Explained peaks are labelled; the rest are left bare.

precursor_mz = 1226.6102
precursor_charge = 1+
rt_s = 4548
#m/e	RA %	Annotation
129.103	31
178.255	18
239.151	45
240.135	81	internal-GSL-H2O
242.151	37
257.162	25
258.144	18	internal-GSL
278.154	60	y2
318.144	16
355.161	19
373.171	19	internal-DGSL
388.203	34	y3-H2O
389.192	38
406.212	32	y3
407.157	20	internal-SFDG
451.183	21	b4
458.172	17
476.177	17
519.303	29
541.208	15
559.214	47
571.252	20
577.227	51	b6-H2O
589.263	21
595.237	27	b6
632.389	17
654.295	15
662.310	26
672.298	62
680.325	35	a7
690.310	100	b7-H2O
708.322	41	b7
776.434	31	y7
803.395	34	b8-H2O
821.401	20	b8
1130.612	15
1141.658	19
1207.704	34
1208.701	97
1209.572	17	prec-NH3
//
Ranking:
1) TSFDGSLIQKM [99%]
Modified residues: none; Calculated monoisotopic mass: 1225.6013 Da; Matched intensity: 49%; Bond coverage: 5 of 10; Protein: Transcriptional regulator Kaiso (ZBTB33, Q86T24); Location: 365-375; Organism: Homo sapiens

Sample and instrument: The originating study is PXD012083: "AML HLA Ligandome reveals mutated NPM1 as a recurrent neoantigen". Origin (species): Homo sapiens. The sample: clinical group: acute myeloid leukemia; extract: HLA-bound peptides (immunoprecipitation). The peptides were not produced by a protease digestion step. Fragmentation method: HCD.